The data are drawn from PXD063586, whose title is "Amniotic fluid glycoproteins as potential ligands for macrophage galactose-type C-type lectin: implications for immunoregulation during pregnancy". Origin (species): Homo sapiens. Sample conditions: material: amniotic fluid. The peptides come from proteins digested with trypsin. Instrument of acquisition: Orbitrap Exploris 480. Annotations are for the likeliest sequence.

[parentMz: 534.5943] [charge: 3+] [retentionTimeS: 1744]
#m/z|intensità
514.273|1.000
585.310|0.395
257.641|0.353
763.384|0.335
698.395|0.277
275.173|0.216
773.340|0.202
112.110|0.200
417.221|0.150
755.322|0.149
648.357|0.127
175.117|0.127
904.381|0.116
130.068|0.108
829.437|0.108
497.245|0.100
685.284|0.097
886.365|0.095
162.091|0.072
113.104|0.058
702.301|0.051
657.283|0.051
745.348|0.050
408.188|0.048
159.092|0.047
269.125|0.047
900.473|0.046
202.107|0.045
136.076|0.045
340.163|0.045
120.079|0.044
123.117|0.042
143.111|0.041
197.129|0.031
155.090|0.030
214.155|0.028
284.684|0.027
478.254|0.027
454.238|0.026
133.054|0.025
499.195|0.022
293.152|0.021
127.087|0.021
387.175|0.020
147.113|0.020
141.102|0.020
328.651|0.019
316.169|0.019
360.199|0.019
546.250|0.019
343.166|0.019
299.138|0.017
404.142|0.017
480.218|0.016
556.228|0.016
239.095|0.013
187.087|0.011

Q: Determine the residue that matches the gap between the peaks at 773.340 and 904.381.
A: They sit 131.041 apart, and that matches methionine (M) (residue mass 131.040).

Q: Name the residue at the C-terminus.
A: R (arginine).

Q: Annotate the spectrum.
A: 175.117 (y1 +R), 360.199 (y3 +NA), 417.221 (y4 +G), 514.273 (y5 +P), 257.641 (y5^2+), 585.310 (y6 +A), 698.395 (y7 +L), 829.437 (y8 +M), 900.473 (y9 +A), 702.301 (b6), 773.340 (b7 +A), 904.381 (b8 +M), 497.245 (y5-17), 499.195 (b5-17), 755.322 (b7-18), 886.365 (b8-18), 214.155 (a2), 745.348 (a7), 269.125 (PGN internal), 316.169 (AML internal), 340.163 (APGN internal), 404.142 (C(+57.02)GW internal), 159.092 (imm. W)

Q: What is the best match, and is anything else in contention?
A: QLGC(+57.02)GWAMLAPGNAR (confident, 99%)